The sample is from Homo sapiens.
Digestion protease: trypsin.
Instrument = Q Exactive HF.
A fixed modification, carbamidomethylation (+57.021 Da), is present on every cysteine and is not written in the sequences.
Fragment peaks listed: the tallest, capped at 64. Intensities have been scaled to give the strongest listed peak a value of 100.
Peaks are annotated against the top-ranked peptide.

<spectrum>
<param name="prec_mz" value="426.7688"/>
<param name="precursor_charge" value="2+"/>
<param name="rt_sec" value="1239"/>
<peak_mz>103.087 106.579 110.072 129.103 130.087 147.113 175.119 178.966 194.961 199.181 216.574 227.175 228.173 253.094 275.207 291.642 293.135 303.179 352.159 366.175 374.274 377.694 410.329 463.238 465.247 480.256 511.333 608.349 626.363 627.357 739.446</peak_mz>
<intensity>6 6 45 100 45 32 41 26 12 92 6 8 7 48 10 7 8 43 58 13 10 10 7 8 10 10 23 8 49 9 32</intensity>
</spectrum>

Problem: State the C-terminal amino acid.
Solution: K = lysine.

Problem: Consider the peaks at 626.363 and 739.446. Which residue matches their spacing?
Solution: The interval measures 113.083 and matches leucine or isoleucine (L/I), residue mass 113.084.

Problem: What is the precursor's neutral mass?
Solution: Neutral mass: 851.523 Da; formula: (m/z − 1.00728) × 2.

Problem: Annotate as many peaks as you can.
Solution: y1 (147.113); y2 (275.207); y3 (374.274); y4 (511.333); y5 (626.363); y6 (739.446); b2 (227.175); y1-H2O (129.103); y1-NH3 (130.087); y5-H2O (608.349); a2 (199.181); internal-DH (253.094); internal-DHV (352.159); internal-IDH (366.175); internal-IDHV (465.247); internal-DHVK (480.256); imm(H) (110.072)

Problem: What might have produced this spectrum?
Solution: LIDHVKK (confidence 0.99)

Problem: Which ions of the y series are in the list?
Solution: y1, y2, y3, y4, y5 and y6.